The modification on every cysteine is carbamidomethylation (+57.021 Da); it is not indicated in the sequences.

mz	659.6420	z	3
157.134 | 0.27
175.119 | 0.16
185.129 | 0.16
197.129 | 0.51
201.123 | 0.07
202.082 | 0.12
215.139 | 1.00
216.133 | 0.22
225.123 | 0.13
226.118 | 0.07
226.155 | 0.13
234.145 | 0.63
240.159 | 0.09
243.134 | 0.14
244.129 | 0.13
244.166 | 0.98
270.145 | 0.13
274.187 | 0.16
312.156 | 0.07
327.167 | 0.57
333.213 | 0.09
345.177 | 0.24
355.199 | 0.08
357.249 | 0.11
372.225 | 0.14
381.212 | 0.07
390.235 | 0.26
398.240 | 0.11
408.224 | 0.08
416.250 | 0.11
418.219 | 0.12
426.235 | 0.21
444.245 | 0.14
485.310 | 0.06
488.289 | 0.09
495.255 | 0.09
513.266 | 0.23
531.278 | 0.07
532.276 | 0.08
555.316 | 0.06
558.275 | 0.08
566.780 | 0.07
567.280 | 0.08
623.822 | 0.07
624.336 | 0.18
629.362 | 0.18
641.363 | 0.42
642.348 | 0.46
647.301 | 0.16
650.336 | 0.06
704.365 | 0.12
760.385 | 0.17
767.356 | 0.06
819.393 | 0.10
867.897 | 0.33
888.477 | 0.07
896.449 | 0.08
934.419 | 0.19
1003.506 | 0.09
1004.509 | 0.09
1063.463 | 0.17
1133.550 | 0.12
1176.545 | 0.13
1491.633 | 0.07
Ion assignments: [(244.166, "y2 +PK"), (357.249, "y3 +L"), (488.289, "y4 +M"), (704.365, "y6 +SE"), (819.393, "y7 +D"), (934.419, "y8 +D"), (1063.463, "y9 +Q(deam)"), (1176.545, "y10 +L"), (767.356, "y13++ +NDK"), (867.897, "y15++ +SN"), (243.134, "b2 +EI"), (226.155, "y2-H2O"), (225.123, "b2-H2O"), (312.156, "b3-H2O"), (896.449, "b8-H2O"), (215.139, "a2")]
Ranking:
  EISNNDKLQ(deam)DDSEMLPK (very high, 99%)
Elemental formula: C81H133N21O34S; Theoretical neutral mass: 1975.9045 Da; Mass error: -0.1 ppm; Bonds covered: 10 of 16; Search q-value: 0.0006; Protein: Nibrin (NBN, O60934); Protein positions: 636-652; Protein's organism: Homo sapiens

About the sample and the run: The biological source of the sample is Homo sapiens. Sample details: material: purified recombinant MRN complex with ATM and DNA; strain: Expi293F (expression host); treatment: BS3 crosslinking with 80 bp dsDNA, ATP and ATM; extract: in-gel trypsin digest. Proteins were cut into peptides with trypsin. The instrument was Orbitrap Exploris 480. The peak lists were processed by MaxQuant, which moves fragments of known charge to their 1+ m/z.